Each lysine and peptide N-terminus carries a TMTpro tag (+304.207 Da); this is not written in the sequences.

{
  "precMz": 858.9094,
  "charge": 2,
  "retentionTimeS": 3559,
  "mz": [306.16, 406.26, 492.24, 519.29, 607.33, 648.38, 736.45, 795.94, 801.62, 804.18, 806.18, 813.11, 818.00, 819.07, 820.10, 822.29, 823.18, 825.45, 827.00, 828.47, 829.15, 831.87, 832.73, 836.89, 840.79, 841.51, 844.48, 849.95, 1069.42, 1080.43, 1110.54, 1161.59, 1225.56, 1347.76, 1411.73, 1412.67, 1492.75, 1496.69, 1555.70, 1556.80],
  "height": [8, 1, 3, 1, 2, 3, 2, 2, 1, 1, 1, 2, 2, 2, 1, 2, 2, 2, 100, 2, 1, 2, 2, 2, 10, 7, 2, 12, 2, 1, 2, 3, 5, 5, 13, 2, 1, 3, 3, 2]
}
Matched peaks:
y_2+ +MR 306.16
y_4+ +AD 492.24
y_5+ +D 607.33
y_9+ 1069.42
b_1+ +T 406.26
b_3+ +LE 648.38
b_7+ 1110.54
b_8+ +D 1225.56
b_10+ +AD 1411.73
p-H2O++ 849.95
b_10+ isotope 1412.67
Potential peptides:
1. TLESM[+15.9949]VEDADMR (confident, 99%)
Modifications: oxidation on M5
Molecular formula: C63[13C]7H118N16[15N]2O27S2
Monoisotopic mass: 1715.8031 Da
Share of listed intensity explained: 23%
From protein: Guanine nucleotide-binding protein-like 3 homolog (Ns1, Q8MT06)
Protein's organism: Drosophila melanogaster
Precursor neutral mass: 1715.804 Da

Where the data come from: organism=Drosophila melanogaster. Recorded for this sample: material: larval brain; extract: streptavidin pull-down of biotinylated proteins. Digested with trypsin. Data were collected with CID fragmentation on Orbitrap Fusion Lumos. Fragment tolerance: 0.5 m/z.